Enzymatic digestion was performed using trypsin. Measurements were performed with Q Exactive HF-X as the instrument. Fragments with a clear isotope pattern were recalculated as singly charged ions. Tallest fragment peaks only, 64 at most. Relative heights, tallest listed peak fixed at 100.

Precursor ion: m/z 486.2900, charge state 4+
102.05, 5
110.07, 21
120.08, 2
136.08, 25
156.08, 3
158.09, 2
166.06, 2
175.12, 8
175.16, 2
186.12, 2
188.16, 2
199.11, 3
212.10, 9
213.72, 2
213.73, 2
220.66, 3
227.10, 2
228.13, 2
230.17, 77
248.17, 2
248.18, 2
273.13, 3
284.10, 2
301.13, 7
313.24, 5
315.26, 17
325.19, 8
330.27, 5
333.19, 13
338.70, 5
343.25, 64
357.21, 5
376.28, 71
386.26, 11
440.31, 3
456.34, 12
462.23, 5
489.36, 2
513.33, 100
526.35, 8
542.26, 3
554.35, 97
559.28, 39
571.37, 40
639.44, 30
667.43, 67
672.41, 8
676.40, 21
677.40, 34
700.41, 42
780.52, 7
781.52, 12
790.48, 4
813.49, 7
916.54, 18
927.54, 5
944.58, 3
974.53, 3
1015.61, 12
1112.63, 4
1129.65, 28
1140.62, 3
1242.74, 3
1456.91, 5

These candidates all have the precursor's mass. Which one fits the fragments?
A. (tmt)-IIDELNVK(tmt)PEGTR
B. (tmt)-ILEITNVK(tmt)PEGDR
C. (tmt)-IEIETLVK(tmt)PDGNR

A
b and y ions matched to peaks: 14 for A, 3 for B and 2 for C.

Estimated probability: 0.99
Identified fragments:
| m/z | ion |
|---|---|
| 175.12 | y1 |
| 333.19 | y3 |
| 462.23 | y4 |
| 559.28 | y5 |
| 916.54 | y6 |
| 1015.61 | y7 |
| 1129.65 | y8 |
| 1242.74 | y9 |
| 343.25 | b1 |
| 456.34 | b2 |
| 571.37 | b3 |
| 700.41 | b4 |
| 813.49 | b5 |
| 927.54 | b6 |
| 158.09 | y1-NH3 |
| 542.26 | y5-NH3 |
| 1112.63 | y8-NH3 |
| 315.26 | a1 |
| 672.41 | a4 |
| 102.05 | imm E |
| 230.17 | tag ion |